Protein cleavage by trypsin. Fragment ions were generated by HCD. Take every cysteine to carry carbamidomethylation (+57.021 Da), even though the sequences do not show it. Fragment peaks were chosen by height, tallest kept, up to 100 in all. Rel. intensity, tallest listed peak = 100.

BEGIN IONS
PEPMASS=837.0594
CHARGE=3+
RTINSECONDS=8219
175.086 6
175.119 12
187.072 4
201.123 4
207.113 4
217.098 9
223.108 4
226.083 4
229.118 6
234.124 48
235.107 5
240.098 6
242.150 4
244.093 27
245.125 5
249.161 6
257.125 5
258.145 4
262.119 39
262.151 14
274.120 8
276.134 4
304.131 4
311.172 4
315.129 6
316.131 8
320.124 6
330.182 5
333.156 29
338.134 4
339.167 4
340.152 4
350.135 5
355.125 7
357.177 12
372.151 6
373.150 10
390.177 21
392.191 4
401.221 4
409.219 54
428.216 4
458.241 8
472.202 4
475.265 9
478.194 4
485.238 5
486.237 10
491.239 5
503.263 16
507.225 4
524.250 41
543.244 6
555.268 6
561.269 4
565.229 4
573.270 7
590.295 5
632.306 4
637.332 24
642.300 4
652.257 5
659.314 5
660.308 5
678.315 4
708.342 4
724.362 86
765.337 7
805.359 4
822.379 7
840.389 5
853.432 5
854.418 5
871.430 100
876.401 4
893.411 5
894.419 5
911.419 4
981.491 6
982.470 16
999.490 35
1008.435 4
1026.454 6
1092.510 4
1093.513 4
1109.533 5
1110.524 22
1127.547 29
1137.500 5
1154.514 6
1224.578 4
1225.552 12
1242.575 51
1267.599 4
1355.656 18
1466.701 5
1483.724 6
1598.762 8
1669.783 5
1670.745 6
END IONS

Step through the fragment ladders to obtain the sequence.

From precursor m/z 837.0594 and charge 3+, the neutral mass comes to 2508.156 Da.

y ions, from the C-terminus, starting at water plus a proton (19.018):
y1 175.119: +156.101 = R
y2 262.151: +87.032 = S
y3 409.219: +147.068 = F
y4 524.250: +115.031 = D
y5 637.332: +113.082 = L/I
y6 724.362: +87.030 = S
y7 871.430: +147.068 = F
y8 999.490: +128.060 = Q
y9 1127.547: +128.057 = Q
y10 1242.575: +115.028 = D
y11 1355.656: +113.081 = L/I
y12 1483.724: +128.068 = Q
y14 1669.783: +186.059 = perhaps A + D, or E + G (order unknown)
The last y ion falls 839.38 short of MH+, which corresponds to an unresolved gap

b series, read from the N-terminus, beginning at a proton (1.007):
b2 262.119: +261.112 = perhaps F + N (order unknown)
b3 333.156: +71.037 = A
b4 390.177: +57.021 = G
b5 503.263: +113.086 = L/I
b6 590.295: +87.032 = S
b8 840.389: +250.094 = perhaps S + Y (order unknown)
b9 911.419: +71.030 = A
b10 1026.454: +115.035 = D
b11 1154.514: +128.060 = Q
b12 1267.599: +113.085 = L/I

Together the steps give {261.112}AGLS{250.094}ADQLDQQFSLDFSR, with each open stretch written as its mass. Each L may be isoleucine.

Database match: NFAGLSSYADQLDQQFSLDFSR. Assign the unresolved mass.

The gap of 261.112 is NF, calculated 261.111.
The gap of 250.094 is SY, calculated 250.095.
The whole peptide comes to 2508.156 Da, against 2508.156 measured.

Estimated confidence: 0.99
Explained peaks: 175.119 (y1) | 262.151 (y2) | 409.219 (y3) | 524.250 (y4) | 637.332 (y5) | 724.362 (y6) | 871.430 (y7) | 999.490 (y8) | 1127.547 (y9) | 1242.575 (y10) | 1355.656 (y11) | 1483.724 (y12) | 1669.783 (y14) | 262.119 (b2) | 333.156 (b3) | 390.177 (b4) | 503.263 (b5) | 590.295 (b6) | 840.389 (b8) | 911.419 (b9) | 1026.454 (b10) | 1154.514 (b11) | 1267.599 (b12) | 245.125 (y2-17) | 392.191 (y3-17) | 507.225 (y4-17) | 982.470 (y8-17) | 491.239 (y8-18(2+)) | 1109.533 (y9-18) | 1110.524 (y9-17) | 555.268 (y9-18(2+)) | 1225.552 (y10-17) | 1466.701 (y12-17) | 316.131 (b3-17) | 373.150 (b4-17) | 486.237 (b5-17) | 573.270 (b6-17) | 659.314 (b7-18) | 822.379 (b8-18) | 893.411 (b9-18) | 1008.435 (b10-18) | 234.124 (a2) | 475.265 (a5) | 187.072 (AD internal) | 201.123 (LS internal) | 207.113 (YA-28 internal) | 229.118 (LD internal) | 235.107 (YA internal) | 242.150 (QL internal) | 244.093 (DQ internal) | 257.125 (QQ internal) | 258.145 (GLS internal) | 276.134 (QF internal) | 315.129 (ADQ internal) | 320.124 (SSY-18 internal) | 338.134 (SSY internal) | 350.135 (YAD internal) | 357.177 (DQL internal) | 372.151 (DQQ internal) | 428.216 (ADQL internal) | 472.202 (DQLD internal) | 478.194 (YADQ internal) | 485.238 (QLDQ internal) | 894.419 (b9-18 isotope)